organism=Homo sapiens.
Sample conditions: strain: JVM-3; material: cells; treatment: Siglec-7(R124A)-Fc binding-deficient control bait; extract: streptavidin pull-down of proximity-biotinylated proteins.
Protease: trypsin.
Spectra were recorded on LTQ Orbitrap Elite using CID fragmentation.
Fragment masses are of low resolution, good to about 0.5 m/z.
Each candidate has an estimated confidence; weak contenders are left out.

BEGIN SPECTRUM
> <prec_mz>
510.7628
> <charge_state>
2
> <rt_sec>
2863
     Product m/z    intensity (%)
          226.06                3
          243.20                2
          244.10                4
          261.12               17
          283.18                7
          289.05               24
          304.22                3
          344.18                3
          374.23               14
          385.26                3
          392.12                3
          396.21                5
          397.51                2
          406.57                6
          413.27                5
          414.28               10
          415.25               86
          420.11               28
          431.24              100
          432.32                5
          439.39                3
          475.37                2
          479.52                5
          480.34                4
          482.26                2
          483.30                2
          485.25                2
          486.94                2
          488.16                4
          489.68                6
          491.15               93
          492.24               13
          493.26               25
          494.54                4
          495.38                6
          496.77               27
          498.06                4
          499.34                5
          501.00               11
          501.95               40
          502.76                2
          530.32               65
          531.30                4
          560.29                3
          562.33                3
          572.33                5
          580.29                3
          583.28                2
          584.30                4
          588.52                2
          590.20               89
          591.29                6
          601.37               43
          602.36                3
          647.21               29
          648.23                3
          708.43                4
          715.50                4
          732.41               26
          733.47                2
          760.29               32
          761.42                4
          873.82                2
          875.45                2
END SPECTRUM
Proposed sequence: [Formyl]-YPMAVGLNK, probability 0.90
Modified residues: formylation on the N-terminus
Chemical formula: C46H73N11O13S
Calculated mass: 1019.5110 Da
Error: +0.0 ppm
Bond coverage: 7 of 8
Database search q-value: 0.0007
Protein: Large ribosomal subunit protein eL36 (RPL36, Q9Y3U8)
Location: 5-13
Measured neutral mass: 1019.511 Da
Stretches of unproven order: N8-K9
Peak annotations: y2-H2O 243.20; y2-NH3 244.10; y2 or a2 261.12; b2 289.05; y3 374.23; a3 392.12; y4-NH3 414.28; y8^2+ 415.25; b3 420.11; y4 431.24; y4 isotope 432.32; b4 491.15; b4 isotope 492.24; precursor-H2O^2+ 501.95; y5 530.32; y5 isotope 531.30; y6-H2O 583.28; y6-NH3 584.30; b5 590.20; b5 isotope 591.29; y6 601.37; y6 isotope 602.36; b6 647.21; b6 isotope 648.23; y7 732.41; y7 isotope 733.47; b7 760.29; b7 isotope 761.42